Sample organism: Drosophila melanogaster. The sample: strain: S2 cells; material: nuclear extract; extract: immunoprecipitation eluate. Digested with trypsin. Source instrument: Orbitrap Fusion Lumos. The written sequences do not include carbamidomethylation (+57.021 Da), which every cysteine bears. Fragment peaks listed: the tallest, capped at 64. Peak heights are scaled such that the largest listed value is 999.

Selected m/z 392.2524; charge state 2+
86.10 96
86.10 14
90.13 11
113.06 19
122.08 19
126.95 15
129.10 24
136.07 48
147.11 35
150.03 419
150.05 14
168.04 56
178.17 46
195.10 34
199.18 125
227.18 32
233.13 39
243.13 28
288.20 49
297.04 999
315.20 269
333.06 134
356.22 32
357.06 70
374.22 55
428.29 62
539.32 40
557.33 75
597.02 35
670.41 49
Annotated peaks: 315.20: y3, 199.18: a2, 86.10: imm L/I, 557.33: y5, 428.29: y4, 670.41: y6, 539.32: y5-H2O, 147.11: y1, 356.22: b3, 227.18: b2, 129.10: y1-H2O
Putative peptide: LLELPAK
Match confidence: confident
Also possible: none close
Chemical formula: C37H66N8O10
Theoretical neutral mass: 782.4902 Da
Error: +0.1 ppm
Matched intensity: 29%
Backbone bonds with an ion: 5 of 6
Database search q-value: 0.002
Protein: NuA4 complex subunit EAF3 homolog (MRG15, Q9Y0I1)
Protein positions: 281-287